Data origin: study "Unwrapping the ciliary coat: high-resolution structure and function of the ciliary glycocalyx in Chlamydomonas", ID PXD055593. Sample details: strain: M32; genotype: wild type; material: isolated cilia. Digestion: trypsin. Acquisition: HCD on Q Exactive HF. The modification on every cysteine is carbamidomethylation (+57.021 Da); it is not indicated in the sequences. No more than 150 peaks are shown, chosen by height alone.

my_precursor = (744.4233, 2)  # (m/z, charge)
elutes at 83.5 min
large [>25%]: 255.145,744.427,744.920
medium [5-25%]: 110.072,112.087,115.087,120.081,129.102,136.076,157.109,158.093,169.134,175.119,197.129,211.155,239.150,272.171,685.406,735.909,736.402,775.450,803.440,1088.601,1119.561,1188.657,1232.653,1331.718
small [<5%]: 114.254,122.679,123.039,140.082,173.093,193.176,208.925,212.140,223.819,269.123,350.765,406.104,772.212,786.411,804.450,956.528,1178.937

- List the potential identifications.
  RVIYAAELTAQPR, 99%

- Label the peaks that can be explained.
  175.119: y(1) | 272.171: y(2) | 685.406: y(6) | 956.528: y(9) | 1119.561: y(10) | 1232.653: y(11) | 1331.718: y(12) | 803.440: b(7) | 1088.601: b(10) | 157.109: y(1)-H2O | 158.093: y(1)-NH3 | 255.145: y(2)-NH3 | 239.150: b(2)-NH3 | 786.411: b(7)-NH3 | 735.909: precursor-NH3++ | 173.093: internal TA | 112.087: imm. R-NH3 | 136.076: imm. Y | 804.450: b(7) 13C

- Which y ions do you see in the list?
  y1, y2, y6, y9, y10, y11 and y12.